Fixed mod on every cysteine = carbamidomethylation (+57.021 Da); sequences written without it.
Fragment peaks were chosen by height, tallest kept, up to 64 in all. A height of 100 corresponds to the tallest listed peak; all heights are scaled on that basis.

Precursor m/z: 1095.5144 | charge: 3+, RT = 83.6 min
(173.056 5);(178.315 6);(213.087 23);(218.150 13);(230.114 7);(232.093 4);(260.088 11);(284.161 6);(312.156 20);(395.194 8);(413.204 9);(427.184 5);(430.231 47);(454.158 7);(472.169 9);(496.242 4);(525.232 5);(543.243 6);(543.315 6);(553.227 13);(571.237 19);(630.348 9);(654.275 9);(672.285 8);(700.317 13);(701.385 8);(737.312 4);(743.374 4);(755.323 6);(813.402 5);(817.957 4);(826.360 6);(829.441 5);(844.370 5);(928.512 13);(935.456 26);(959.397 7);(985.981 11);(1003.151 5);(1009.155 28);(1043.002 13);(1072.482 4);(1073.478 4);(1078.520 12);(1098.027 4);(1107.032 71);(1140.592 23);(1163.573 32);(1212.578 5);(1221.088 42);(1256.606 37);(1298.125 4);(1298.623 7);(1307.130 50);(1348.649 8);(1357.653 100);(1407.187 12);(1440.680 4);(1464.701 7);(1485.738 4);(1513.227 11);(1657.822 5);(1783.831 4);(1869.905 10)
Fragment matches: y2 218.150; y4 430.231; y5 543.315; y6 630.348; y7 701.385; y8 829.441; y9 928.512; y11 1140.592; y13 1357.653; y14 1485.738; y14++ 743.374; y16 1657.822; y18 1869.905; y18++ 935.456; y19++ 985.981; y20++ 1043.002; y21++ 1078.520; y22++ 1107.032; y23++ 1163.573; y24++ 1221.088; y25++ 1256.606; y26++ 1307.130; y28++ 1407.187; y29++ 1464.701; y30++ 1513.227; y30+++ 1009.155; b2 173.056; b3 260.088; b5 472.169; b6 571.237; b7 672.285; b9 844.370; b10 959.397; b11 1072.482; y4-NH3 413.204; y22-H2O++ 1098.027; y24-NH3++ 1212.578; y26-H2O++ 1298.125; y26-NH3++ 1298.623; y27-H2O++ 1348.649; b5-H2O 454.158; b6-H2O 553.227; b7-H2O 654.275; b8-H2O 755.323; b9-H2O 826.360; a3 232.093; a6 543.243; internal PD 213.087; internal PDV 312.156; b11 iso1 1073.478
Plausible peptides:
1. DGSPDVTTADIGANTPDATKGCPDVQASLPDAK (near certain)
Elemental formula: C135H218N38O55S | Calculated monoisotopic mass: 3283.5150 Da | Precursor error: +1.9 ppm | Bond coverage: 25 of 32 | From protein: N-acetylmuramoyl-L-alanine amidase (PGLYRP2, Q96PD5) | Location: 175-207 | Residues whose order the peaks leave open: D1-G2, P16-D17, A18-T19, G21-C22, P23-D24, P30-D31, A32-K33

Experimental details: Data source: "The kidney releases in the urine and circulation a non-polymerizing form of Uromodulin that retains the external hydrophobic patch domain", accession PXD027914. Species sampled: Homo sapiens. Peptides were produced with trypsin as the protease. Fragmentation: HCD.